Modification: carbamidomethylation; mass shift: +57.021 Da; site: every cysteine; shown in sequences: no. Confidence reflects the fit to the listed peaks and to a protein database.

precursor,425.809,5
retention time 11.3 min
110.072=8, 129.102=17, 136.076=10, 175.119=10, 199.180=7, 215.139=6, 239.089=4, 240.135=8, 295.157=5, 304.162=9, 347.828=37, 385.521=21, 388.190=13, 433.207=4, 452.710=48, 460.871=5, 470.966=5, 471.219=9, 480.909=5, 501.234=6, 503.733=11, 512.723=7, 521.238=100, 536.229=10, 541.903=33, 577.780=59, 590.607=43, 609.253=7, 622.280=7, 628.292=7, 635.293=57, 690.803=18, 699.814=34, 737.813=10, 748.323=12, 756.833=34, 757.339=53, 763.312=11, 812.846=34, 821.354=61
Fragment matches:
* 521.238 = y8++
* 821.354 = y13++
* 577.780 = y9++
* 635.293 = y10++
* 757.339 = y12++ 13C
* 452.710 = y7++
* 590.607 = y14+++
* 347.828 = y8+++
* 756.833 = y12++
* 699.814 = y11++
* 812.846 = y13-NH3++
* 385.521 = y9+++
* 690.803 = y11-H2O++
* 388.190 = y6++
* 748.323 = y12-NH3++
* 175.119 = y1
* 304.162 = y2
* 110.072 = immonium H
* 512.723 = y8-NH3++
* 199.180 = a2
* 295.157 = y4++
* 433.207 = y3
Possible sequences:
* LLEKENEDLHEADREER | high
Modified residues: none; Chemical formula: C87H141N27O35; Calculated monoisotopic mass: 2124.0083 Da; Share of listed intensity explained: 80%; Protein: Uncharacterized protein (PPAR00522_LOCUS17364, A0A7S0YKU7); Location: 1006-1022; Stretches of unproven order: L1-E3, A12-D13

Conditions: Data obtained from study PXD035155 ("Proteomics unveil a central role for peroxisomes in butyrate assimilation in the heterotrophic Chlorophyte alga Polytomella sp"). Sample organism: Polytomella sp. SAG 198.80. Protein digestion was performed with trypsin. MS used: Q Exactive HF.